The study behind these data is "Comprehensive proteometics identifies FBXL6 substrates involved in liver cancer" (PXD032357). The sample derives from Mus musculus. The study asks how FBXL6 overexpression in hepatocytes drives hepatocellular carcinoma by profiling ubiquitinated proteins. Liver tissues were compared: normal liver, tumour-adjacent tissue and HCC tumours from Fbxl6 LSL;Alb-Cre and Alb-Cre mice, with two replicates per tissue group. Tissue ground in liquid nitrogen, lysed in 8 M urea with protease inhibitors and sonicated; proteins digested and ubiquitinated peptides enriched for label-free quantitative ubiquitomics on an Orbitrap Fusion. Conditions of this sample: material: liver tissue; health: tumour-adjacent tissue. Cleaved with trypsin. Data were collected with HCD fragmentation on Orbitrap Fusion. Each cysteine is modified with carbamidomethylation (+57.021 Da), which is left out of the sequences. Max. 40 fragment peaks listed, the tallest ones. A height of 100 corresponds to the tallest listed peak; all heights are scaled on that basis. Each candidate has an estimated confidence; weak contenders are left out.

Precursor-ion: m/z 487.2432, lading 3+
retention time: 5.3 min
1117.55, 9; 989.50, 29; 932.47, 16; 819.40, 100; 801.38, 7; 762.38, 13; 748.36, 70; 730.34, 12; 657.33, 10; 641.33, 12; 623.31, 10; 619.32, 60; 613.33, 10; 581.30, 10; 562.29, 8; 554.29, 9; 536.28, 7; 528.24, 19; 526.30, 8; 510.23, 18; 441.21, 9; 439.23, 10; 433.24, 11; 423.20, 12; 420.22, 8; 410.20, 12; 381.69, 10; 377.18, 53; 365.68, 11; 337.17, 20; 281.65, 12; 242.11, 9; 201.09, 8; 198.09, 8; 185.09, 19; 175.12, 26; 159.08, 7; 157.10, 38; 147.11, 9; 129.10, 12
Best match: SPGTGAGLAEK[GG]SDR
Confidence: 99%
PTMs: a diglycine remnant of ubiquitin on K11; Precursor mass error: +1.0 ppm; Explained intensity: 76%; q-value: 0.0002; Organism: Mus musculus; Precursor neutral mass: 1458.708 Da
Peak labels:
  157.10 a2
  159.08 int. GT
  175.12 y1
  185.09 b2
  201.09 int. AE
  242.11 b3
  365.68 y5-H2O++
  377.18 y3
  410.20 y6++
  441.21 int. PGTGAG
  510.23 b7-H2O
  528.24 b7
  613.33 a8
  619.32 y4
  623.31 b8-H2O
  641.33 b8
  730.34 y5-H2O
  748.36 y5
  801.38 y6-H2O
  819.40 y6
  932.47 y7
  989.50 y8
  1117.55 y10